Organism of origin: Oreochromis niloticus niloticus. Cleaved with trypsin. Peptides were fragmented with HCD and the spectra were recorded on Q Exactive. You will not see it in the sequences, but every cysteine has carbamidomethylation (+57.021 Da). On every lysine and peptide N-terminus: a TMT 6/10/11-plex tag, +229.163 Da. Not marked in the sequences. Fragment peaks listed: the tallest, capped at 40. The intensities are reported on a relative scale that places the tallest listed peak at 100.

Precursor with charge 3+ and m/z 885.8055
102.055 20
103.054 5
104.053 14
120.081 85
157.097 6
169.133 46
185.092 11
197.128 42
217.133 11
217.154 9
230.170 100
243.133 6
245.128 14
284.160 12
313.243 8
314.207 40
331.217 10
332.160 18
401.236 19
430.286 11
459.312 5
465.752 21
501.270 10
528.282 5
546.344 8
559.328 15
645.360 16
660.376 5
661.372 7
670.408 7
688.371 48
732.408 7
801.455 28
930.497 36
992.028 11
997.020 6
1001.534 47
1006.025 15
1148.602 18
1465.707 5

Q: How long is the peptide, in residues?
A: The peptide is 20 residues long.

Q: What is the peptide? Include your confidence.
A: TVEEIEAFMADSTKPFSPVV
Confidence: 0.99

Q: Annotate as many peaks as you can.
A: y2 = 217.154, y3 = 314.207, y4 = 401.236, y6 = 645.360, b1 = 331.217, b2 = 430.286, b3 = 559.328, b4 = 688.371, b5 = 801.455, b6 = 930.497, b7 = 1001.534, b8 = 1148.602, b11 = 1465.707, b14 2+ = 1006.025, b14-H2O 2+ = 997.020, a4 = 660.376, int(SP-CO) = 157.097, int(PV-CO) = 169.133, int(SP) = 185.092, int(PV) = 197.128, int(PF-CO) = 217.133, int(EI) = 243.133, int(PF) = 245.128, int(SPV) = 284.160, int(PFS) = 332.160, int(TK) = 459.312, int(PFSPV) = 528.282, int(STK) = 546.344, int(DSTK) = 661.372, imm(E) = 102.055, imm(M) = 104.053, imm(F) = 120.081, cleaved tag = 230.170

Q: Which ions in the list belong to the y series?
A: y2, y3, y4 and y6.

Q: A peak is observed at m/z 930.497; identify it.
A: At m/z 930.497: b6, corresponding to the first 6 residues (TVEEIE), charge 1+.

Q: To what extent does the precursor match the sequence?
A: The theoretical value, m/z 885.8046, yields a relative error of +1.0 ppm.